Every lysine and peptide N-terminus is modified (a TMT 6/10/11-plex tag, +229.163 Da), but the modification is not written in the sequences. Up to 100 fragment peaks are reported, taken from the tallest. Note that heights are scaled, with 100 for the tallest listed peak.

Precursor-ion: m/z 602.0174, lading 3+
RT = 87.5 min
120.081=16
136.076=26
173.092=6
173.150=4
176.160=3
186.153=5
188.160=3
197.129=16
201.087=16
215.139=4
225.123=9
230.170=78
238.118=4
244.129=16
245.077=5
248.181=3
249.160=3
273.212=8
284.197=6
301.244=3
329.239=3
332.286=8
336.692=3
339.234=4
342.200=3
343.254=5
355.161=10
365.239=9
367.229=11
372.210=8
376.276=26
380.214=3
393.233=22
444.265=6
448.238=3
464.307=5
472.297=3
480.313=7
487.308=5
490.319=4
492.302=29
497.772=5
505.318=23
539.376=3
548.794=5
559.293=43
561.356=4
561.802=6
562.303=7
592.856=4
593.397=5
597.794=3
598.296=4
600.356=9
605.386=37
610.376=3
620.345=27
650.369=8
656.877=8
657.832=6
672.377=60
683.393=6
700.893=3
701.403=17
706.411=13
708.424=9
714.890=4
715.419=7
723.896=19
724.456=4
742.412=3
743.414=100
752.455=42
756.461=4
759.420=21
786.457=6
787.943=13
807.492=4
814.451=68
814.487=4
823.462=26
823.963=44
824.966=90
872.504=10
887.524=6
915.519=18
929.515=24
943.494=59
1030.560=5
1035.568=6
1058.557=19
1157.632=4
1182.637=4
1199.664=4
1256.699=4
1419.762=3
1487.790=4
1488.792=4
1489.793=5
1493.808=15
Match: YVIFYIRDEK
Posterior probability: 99%
Mods: only the fixed ones
Calculated monoisotopic mass: 1803.0337 Da
Mass error: -1.8 ppm
Cleavages seen: 8 of 9
From protein: Cofilin/actin-depolymerizing factor homolog (tsr, P45594)
Position in protein: 26-35
Order taken from the database: I6-R7
Matched peaks: y1 376.276, y2 505.318, y3 620.345, y7 1199.664, y8^2 656.877, y9^2 706.411, b1 393.233, b2 492.302, b3 605.386, b4 752.455, b5 915.519, b7^2 592.856, b8^2 650.369, b9^2 714.890, y2-18 487.308, y4-17 759.420, y4-17^2 380.214, y5-17 872.504, y6-17 1035.568, y7-17 1182.637, a1 365.239, a2 464.307, a4 724.456, a5 887.524, Imm-F 120.081, Imm-Y 136.076, tag ion 230.170

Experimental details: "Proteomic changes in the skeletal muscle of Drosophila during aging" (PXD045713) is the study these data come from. The sample originates from Drosophila melanogaster. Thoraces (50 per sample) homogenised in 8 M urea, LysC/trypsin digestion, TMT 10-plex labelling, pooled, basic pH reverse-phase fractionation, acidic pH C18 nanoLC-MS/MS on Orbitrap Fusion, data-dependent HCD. Conditions of this sample: run type: fraction series; strain: w1118; material: thorax (skeletal muscle), male; mixed conditions: age 1 week and 8 weeks; fraction: 13. Digestion of the proteins employed trypsin. Instrument: Orbitrap Fusion, HCD.